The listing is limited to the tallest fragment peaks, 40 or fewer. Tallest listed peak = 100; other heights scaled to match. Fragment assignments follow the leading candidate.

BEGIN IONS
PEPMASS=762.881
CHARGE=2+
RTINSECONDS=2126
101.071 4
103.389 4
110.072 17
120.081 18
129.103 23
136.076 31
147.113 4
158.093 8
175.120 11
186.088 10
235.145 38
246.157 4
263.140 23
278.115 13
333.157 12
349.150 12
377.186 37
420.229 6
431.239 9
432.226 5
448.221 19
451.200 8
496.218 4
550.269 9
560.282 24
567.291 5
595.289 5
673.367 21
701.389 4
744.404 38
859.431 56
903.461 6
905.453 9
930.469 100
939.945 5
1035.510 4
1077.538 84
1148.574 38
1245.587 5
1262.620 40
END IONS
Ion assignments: imm. F 120.08, imm. Y 136.08, y1-17 158.09, y1 175.12, int(NA) 186.09, a2 235.15, y2 246.16, b2 263.14, int(YN) 278.12, int(NAF) 333.16, int(YNA) 349.15, b3 377.19, a4 420.23, y4 431.24, b4 448.22, int(YNAF) 496.22, y5 560.28, b5 595.29, y6 673.37, y7 744.40, y8 859.43, y9 930.47, y10 1077.54, y11 1148.57, y12-17 1245.59, y12 1262.62
Suggested sequence: VYNAFADAIENAAR, high, 99%
PTMs: none | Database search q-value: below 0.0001 | Taxon: Nitratidesulfovibrio vulgaris | Measured neutral mass: 1523.747 Da | Stretches of unproven order: V1-Y2, N11-A12

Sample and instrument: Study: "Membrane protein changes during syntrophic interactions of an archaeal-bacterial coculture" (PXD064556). Species in the dataset: Nitratidesulfovibrio vulgaris str. Hildenborough and Methanococcus maripaludis S2. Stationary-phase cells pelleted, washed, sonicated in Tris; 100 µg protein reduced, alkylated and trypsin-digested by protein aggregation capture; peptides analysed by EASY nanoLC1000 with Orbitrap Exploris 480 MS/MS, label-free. Experimental condition: material: whole cells; medium: CCMA medium, anaerobic, 37 °C; time: stationary phase. Cleaved with trypsin. The fragmentation method was HCD, and the measurements were made on Orbitrap Exploris 480.